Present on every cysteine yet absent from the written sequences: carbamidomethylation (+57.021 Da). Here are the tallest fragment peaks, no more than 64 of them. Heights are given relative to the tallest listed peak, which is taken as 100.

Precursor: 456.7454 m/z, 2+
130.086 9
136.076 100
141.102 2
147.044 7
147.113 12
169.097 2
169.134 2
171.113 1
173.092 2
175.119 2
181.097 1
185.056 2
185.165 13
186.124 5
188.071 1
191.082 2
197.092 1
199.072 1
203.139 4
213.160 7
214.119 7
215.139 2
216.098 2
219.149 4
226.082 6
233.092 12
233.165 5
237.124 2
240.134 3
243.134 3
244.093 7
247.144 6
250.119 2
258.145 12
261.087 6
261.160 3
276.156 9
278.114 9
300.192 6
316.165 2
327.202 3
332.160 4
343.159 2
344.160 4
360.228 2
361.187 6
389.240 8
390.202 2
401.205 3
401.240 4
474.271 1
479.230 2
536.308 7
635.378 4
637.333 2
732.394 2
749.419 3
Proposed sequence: YNVFLEK
Certainty: almost certain
Chemical formula: C44H65N9O12
Monoisotopic mass: 911.4753 Da
Share of listed intensity explained: 68%
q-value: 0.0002
Precursor neutral mass: 911.476 Da
Order taken from the database: none
Peak assignments:
immonium Y 136.076
y(1) 147.113
y(2)-H2O 258.145
b(2) 278.114
y(2) 276.156
y(1)-NH3 130.086
y(3) 389.240
int NV 214.119
y(4) 536.308
int NVF 361.187
int VF 247.144
b(2)-NH3 261.087
int NV-CO 186.124
int FL-CO 233.165
int VF-CO 219.149
y(5) 635.378
int FL 261.160
y(6) 749.419
int LE 243.134
a(2) 250.119
int LE-CO 215.139
int VFL 360.228
y(6)-NH3 732.394
int FLE 390.202
b(5) 637.333
int NVFL 474.271

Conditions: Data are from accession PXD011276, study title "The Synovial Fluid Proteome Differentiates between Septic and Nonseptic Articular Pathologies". Source organism: Equus caballus. The sample: material: synovial fluid; health: osteochondrosis; extract: ProteoMiner low-abundance protein enrichment, on-bead tryptic digest. Proteins were subjected to digestion with trypsin. The spectra were recorded on Q Exactive.